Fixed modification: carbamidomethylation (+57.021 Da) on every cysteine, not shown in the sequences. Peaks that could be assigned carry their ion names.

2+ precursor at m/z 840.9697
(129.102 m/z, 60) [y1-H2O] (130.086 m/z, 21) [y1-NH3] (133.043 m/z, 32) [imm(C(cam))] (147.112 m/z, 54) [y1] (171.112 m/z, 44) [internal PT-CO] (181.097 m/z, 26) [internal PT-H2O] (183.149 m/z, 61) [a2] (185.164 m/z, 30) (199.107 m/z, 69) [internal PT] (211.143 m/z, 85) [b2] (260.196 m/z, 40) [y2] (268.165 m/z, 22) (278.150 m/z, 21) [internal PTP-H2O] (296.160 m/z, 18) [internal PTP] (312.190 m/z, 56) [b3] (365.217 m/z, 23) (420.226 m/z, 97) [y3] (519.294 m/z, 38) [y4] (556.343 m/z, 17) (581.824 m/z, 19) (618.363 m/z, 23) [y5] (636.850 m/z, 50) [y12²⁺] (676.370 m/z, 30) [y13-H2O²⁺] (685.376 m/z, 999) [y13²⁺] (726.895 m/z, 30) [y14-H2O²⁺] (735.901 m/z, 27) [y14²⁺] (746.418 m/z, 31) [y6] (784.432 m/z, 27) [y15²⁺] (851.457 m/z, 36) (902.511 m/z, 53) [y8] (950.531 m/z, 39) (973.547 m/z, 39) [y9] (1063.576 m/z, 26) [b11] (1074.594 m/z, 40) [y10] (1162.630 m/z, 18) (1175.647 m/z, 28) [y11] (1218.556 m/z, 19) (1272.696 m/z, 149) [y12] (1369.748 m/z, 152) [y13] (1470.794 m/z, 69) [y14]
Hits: {"IPTPPTTAGVQVVCLK": 0.99}
Mods: only the fixed ones
Molecular formula: C75H129N19O22S
Monoisotopic mass: 1679.9280 Da
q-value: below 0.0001
Residues the ladder does not order: G9-V10

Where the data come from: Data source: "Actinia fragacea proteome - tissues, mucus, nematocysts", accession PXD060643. Taxonomy: Actinia fragacea. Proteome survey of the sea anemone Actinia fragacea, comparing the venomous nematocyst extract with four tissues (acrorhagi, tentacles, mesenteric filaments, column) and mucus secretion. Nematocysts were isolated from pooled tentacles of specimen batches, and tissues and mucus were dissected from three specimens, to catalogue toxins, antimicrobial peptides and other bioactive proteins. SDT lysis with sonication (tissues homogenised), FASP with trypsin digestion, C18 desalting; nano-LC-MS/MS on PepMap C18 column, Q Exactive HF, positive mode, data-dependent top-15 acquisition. Sample conditions: material: nematocysts; extract: SDT buffer protein extract, trypsin digest. Digestion protease: trypsin. Acquisition instrument: Q Exactive HF.